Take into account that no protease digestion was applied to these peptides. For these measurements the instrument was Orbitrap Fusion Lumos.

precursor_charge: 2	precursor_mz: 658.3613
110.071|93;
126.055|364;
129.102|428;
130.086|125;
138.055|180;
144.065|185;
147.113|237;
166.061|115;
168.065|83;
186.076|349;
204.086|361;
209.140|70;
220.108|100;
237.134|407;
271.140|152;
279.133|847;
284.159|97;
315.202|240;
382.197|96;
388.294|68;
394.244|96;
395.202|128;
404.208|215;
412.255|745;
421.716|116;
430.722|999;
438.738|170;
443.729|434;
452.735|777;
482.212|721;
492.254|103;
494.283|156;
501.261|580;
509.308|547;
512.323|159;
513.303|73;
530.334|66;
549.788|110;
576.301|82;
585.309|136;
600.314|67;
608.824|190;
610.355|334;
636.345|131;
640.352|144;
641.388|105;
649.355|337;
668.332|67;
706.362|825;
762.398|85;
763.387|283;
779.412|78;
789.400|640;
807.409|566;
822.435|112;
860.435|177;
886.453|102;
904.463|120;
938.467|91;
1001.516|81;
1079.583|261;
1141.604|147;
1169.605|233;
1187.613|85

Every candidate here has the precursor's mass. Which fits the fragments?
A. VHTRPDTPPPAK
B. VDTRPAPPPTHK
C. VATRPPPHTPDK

VHTRPDTPPPAK, option A.

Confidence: near certain, 99%
Fragment assignments: b6 706.362 | b8^2 452.735 | y4 412.255 | b7-H2O 789.400 | b9^2 501.261 | b7 807.409 | y5 509.308 | b8-H2O^2 443.729 | y1-H2O 129.102 | b2 237.134 | precursor-H2O^2 649.355 | y6 610.355 | y10 1079.583 | y3 315.202 | y1 147.113 | b11 1169.605 | b7^2 404.208 | y11^2 608.824 | b4 494.283 | a11 1141.604 | b11^2 585.309 | b7-H2O^2 395.202 | y1-NH3 130.086 | b8 904.463 | y8 822.435 | b10^2 549.788 | b9-H2O^2 492.254 | b8-H2O 886.453 | y4-H2O 394.244 | imm. H 110.071 | b11-H2O^2 576.301 | b9 1001.516 | a7 779.412 | a2 209.140 | y11-NH3^2 600.314